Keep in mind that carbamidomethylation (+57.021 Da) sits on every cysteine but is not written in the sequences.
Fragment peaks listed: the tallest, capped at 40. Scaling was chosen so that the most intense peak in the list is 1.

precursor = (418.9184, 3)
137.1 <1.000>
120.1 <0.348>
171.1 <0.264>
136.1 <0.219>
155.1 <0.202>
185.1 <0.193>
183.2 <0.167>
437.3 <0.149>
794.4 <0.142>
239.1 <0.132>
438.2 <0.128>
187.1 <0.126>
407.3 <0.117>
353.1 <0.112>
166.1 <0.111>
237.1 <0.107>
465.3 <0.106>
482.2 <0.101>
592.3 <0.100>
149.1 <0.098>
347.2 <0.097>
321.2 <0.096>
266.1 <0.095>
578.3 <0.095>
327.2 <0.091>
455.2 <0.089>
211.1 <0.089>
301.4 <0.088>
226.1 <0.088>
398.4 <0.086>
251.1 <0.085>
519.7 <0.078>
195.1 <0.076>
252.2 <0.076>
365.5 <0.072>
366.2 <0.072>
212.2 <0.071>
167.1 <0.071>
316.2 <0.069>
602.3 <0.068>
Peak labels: y1-H2O = 137.1, a2 = 171.1, y1 = 155.1, b4 = 437.3, y6^2 or y9^3 = 353.1, y5 = 592.3, y10^2 = 578.3, y3 = 327.2, y4 = 455.2, y2 = 226.1, y9-H2O^2 = 519.7
Top hit: VVHTILHQTAK(+8.01) - 0.99
Chemical formula: C50[13C]6H95N15[15N]2O15
Theoretical neutral mass: 1253.7336 Da
Precursor error: -0.1 ppm

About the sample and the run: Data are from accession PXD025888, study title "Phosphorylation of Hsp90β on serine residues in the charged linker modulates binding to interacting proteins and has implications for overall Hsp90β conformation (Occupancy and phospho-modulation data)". Organism(s): Homo sapiens. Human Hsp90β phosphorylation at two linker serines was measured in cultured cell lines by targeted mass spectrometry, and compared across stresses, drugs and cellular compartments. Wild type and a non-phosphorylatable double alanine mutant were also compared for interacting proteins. Measurements were performed with Orbitrap Fusion as the instrument. Fragment m/z values are accurate only to about 0.5.